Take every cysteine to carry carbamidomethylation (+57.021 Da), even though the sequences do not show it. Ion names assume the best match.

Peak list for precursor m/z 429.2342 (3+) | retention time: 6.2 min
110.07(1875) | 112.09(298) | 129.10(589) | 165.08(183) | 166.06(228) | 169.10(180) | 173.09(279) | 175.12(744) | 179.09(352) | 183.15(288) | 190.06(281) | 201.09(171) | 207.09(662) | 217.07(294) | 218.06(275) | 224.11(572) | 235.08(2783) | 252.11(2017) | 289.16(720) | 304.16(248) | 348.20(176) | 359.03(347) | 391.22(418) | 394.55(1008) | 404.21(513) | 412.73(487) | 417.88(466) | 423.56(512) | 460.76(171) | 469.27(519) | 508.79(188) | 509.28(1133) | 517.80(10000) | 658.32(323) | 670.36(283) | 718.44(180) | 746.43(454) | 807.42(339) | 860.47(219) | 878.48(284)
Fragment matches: y1+ 175.12, y2+ 289.16, y6++ 412.73, y7++ 469.27, y8++ 517.80, y9+++ 391.22, b2+ 252.11, y5-NH3+ 670.36, y6-NH3+ 807.42, y6-NH3++ 404.21, y7-NH3++ 460.76, y8-H2O++ 508.79, y8-NH3++ 509.28, b2-NH3+ 235.08, a2+ 224.11, prec-NH3+++ 423.56, internal HPL 348.20, internal PLHIRE 746.43, immonium H 110.07, immonium R-NH3 112.09
Putative peptide: NHPLHIRENR
ID confidence: 99%
Molecular formula: C54H88N22O15
Monoisotopic mass: 1284.6800 Da
Precursor mass error: +0.6 ppm
Explained intensity: 78%
Bond coverage: 6 of 9
Neutral mass: 1284.681 Da

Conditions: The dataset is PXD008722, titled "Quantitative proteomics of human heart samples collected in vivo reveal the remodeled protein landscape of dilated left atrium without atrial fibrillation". Species sampled: Homo sapiens. Recorded for this sample: material: right atrium biopsy; clinical group: mitral valve regurgitation; fraction: 6. Proteolytic enzyme: trypsin. Instrument used: Q Exactive. Fragmentation used: HCD.